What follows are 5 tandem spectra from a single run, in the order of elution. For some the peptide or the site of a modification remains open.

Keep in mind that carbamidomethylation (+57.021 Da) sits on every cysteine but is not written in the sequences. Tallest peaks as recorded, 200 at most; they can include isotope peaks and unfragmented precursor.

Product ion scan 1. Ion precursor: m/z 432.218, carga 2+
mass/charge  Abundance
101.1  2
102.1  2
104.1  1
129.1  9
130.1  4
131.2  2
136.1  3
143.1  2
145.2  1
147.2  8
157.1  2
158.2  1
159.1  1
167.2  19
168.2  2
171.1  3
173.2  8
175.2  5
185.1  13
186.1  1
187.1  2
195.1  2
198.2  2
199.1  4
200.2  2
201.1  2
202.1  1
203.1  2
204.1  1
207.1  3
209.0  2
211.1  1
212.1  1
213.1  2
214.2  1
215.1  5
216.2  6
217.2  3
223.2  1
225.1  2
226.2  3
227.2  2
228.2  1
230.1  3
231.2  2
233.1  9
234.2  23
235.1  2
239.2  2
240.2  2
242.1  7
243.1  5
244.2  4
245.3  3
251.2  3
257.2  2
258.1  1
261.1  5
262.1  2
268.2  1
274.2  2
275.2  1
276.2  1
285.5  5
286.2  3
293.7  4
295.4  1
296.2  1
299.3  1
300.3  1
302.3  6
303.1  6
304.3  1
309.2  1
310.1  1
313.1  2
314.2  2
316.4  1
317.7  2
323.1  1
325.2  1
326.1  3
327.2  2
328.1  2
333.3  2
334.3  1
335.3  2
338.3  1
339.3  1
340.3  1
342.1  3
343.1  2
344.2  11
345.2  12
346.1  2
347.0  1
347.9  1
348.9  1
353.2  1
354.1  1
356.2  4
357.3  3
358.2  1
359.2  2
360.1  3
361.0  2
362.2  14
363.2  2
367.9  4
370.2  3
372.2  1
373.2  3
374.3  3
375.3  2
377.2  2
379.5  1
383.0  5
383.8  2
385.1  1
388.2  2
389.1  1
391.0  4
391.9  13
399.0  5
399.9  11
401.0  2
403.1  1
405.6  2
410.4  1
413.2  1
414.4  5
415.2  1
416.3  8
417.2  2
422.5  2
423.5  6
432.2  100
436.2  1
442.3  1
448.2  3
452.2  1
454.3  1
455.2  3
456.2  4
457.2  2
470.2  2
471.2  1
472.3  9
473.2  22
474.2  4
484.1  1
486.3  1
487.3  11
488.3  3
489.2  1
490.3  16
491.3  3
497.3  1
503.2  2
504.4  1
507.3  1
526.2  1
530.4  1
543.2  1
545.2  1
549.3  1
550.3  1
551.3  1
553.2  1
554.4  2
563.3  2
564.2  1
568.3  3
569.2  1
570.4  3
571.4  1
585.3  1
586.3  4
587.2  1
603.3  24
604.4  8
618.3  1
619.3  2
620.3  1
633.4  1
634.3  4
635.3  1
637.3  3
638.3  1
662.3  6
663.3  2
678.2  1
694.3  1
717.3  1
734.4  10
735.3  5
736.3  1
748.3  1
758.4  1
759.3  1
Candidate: EMLQQSK
Probability correct: 0.95
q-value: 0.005
Matched peaks:
  102.1 a1
  104.1 M immonium
  129.1 y1-H2O
  147.2 y1
  216.2 y2-H2O
  233.1 a2
  234.2 y2
  261.1 b2
  356.2 b3-H2O
  362.2 y3
  363.2 y3+i
  374.3 b3
  423.5 p-H2O(2+)
  490.3 y4
  491.3 y4+i
  603.3 y5
  604.4 y5+i
  734.4 y6
  735.3 y6+i

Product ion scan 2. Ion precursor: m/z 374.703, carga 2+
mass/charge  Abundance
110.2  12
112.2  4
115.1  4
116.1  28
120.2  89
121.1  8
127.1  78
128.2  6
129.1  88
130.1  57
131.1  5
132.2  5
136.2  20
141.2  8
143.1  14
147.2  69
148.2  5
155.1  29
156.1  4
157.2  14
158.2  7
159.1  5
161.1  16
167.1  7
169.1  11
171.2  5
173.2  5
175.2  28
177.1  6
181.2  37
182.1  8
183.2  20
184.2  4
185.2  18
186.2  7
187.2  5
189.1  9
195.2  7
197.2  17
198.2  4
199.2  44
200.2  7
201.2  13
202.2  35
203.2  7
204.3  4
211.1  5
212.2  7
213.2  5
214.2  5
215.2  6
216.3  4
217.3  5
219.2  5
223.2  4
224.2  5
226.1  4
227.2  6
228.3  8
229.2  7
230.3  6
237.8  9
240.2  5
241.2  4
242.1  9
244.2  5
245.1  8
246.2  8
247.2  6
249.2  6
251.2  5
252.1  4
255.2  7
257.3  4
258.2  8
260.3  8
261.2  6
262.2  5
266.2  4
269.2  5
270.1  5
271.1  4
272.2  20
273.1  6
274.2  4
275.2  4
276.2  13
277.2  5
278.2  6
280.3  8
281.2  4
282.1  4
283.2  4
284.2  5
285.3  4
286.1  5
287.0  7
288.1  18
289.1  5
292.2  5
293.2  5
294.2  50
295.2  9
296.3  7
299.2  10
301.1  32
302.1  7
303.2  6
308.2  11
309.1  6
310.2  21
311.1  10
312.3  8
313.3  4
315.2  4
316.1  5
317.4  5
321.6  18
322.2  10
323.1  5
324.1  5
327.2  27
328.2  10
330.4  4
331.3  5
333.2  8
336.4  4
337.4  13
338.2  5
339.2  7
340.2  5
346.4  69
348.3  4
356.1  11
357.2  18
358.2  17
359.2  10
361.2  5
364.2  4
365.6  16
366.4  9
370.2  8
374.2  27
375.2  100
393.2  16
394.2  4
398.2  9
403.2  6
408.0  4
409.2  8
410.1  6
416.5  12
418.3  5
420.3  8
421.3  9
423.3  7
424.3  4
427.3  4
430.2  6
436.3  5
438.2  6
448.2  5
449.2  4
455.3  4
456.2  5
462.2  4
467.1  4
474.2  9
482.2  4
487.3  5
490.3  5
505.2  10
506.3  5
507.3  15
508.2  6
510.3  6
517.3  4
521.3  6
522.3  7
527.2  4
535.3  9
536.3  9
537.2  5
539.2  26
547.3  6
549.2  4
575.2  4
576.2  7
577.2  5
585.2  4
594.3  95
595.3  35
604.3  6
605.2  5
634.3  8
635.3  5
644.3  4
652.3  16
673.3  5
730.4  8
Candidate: GPSNVFK
Probability correct: 0.90
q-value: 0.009
Matched peaks:
  120.2 F immonium
  127.1 a2
  129.1 y1-H2O
  147.2 y1
  155.1 b2
  242.1 b3
  276.2 y2-H2O
  294.2 y2
  346.4 y6(2+)
  356.1 b4
  393.2 y3
  394.2 y3+i
  455.3 b5
  507.3 y4
  508.2 y4+i
  594.3 y5
  595.3 y5+i

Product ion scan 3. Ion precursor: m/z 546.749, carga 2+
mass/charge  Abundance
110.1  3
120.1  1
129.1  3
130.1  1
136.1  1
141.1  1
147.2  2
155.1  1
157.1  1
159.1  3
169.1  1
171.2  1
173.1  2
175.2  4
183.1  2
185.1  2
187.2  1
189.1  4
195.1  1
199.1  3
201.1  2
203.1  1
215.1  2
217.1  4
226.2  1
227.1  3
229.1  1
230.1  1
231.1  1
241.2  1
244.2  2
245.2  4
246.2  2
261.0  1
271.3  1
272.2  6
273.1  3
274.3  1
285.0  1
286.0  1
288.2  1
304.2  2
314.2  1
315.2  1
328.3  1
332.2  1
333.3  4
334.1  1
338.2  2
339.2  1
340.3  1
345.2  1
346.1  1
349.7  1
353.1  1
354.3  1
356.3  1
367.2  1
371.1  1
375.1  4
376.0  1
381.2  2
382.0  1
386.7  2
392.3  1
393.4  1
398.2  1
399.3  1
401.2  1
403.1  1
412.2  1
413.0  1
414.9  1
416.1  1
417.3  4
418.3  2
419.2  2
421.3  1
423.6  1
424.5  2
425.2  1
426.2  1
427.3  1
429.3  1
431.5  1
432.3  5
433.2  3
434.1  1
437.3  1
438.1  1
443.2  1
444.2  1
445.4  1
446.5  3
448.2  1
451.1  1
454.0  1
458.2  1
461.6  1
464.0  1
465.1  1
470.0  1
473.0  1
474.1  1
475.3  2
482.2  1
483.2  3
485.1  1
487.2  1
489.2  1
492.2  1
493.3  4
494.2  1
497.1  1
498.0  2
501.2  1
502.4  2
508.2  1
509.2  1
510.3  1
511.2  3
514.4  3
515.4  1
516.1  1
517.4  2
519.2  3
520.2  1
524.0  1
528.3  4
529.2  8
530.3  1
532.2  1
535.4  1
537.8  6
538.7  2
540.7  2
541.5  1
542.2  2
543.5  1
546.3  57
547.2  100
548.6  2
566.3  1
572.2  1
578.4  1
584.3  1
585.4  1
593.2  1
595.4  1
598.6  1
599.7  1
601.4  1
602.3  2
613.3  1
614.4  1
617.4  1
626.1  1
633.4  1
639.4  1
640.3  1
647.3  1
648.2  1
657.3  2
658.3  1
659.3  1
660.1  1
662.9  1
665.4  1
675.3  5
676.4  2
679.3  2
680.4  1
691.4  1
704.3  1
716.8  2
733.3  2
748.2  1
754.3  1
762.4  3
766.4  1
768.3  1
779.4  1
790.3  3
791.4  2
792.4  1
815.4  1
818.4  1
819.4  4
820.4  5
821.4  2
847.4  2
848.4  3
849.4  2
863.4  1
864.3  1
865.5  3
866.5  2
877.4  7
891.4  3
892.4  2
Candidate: unassigned

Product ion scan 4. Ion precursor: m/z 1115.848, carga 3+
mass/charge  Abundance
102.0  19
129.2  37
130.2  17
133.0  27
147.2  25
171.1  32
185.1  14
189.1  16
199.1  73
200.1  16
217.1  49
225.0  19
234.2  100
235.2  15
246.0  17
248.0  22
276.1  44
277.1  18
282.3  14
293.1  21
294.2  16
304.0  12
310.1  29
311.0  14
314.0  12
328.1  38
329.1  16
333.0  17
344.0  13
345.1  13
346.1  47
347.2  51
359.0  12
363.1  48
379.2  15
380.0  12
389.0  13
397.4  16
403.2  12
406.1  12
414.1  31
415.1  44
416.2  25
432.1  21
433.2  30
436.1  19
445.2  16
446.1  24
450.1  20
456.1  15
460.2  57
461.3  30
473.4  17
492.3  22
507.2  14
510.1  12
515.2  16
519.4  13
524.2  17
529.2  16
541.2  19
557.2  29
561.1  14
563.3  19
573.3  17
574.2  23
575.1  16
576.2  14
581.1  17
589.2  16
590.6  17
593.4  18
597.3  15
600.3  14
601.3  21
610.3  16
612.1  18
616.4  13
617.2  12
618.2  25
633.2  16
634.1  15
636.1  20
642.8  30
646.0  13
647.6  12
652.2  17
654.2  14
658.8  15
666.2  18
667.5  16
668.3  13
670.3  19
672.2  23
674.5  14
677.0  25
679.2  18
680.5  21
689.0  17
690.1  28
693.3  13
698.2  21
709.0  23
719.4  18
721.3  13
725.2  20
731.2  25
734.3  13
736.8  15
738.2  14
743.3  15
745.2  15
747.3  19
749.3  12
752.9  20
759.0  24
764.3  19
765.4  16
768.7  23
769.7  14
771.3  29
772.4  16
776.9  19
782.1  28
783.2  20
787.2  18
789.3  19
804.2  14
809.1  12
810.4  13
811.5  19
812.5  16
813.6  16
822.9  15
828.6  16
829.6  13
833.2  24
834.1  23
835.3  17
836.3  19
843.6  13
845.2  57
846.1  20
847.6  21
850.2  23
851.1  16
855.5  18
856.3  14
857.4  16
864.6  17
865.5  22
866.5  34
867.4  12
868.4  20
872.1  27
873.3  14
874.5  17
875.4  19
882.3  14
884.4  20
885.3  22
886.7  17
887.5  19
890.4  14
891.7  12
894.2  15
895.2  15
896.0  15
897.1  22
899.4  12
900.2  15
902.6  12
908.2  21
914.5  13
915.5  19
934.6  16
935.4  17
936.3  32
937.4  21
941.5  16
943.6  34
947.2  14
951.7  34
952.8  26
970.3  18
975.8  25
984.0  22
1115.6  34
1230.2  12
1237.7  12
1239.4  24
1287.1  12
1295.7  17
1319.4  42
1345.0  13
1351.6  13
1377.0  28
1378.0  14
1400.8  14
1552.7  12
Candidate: not identified

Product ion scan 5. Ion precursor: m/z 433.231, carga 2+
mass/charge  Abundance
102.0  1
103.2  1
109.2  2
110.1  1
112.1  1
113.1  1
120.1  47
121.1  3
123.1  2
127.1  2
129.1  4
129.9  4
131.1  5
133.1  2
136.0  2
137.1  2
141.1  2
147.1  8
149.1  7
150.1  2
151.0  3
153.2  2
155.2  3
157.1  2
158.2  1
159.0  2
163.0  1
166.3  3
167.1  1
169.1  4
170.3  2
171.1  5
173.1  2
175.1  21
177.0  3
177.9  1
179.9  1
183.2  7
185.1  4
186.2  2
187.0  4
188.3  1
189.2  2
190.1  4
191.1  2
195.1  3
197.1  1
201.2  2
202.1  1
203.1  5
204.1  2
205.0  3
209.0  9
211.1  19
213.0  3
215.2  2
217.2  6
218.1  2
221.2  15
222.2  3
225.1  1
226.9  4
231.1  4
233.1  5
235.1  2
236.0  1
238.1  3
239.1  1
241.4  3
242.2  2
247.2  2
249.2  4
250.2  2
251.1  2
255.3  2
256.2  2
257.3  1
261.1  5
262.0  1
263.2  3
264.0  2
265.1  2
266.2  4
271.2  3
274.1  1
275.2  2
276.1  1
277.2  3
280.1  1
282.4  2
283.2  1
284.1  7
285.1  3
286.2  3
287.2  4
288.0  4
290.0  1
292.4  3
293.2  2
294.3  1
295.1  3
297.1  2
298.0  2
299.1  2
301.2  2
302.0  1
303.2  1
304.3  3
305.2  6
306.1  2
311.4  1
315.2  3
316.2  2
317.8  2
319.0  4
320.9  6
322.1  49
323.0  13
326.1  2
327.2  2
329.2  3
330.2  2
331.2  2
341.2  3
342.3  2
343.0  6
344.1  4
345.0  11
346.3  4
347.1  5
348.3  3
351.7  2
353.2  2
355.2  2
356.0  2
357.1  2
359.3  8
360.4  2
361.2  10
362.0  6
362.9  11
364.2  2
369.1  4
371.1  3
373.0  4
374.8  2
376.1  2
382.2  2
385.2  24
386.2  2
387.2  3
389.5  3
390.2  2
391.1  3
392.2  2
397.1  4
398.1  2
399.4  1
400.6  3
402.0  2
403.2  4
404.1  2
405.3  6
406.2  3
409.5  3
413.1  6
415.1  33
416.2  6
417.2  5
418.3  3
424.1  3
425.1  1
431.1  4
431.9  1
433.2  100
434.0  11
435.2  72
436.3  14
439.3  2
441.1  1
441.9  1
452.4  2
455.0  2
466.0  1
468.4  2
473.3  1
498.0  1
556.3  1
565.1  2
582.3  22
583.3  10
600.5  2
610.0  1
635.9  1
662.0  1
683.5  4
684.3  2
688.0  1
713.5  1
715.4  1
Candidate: (pyro)-QATFLFR
Probability correct: 0.65
Matched peaks:
  120.1 F immonium
  175.1 y1
  284.1 b3
  322.1 y2
  413.1 b4-H2O
  431.1 b4
  435.2 y3
  436.3 y3+i
  582.3 y4
  583.3 y4+i

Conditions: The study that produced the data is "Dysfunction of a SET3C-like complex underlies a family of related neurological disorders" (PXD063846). This sample is of Mus musculus origin. The study asks how neurodevelopmental disorder genes TBLR1, ANKRD11 and SETD5 assemble with the NCoR corepressor into a SET3C-like complex, and whether pathogenic missense mutations disrupt it. Tagged wild-type or mutant baits (TBLR1-mCherry in TBLR1-null Flp-In T-REx 293 cells, EGFP-ANKRD11, EGFP-SETD5) were immunoprecipitated in triplicate transfections and co-purifying proteins were identified by mass spectrometry. Protein cleavage by trypsin. The technique used to fragment the peptides was HCD. Fragments were measured at unit resolution, so match them within 0.5 m/z.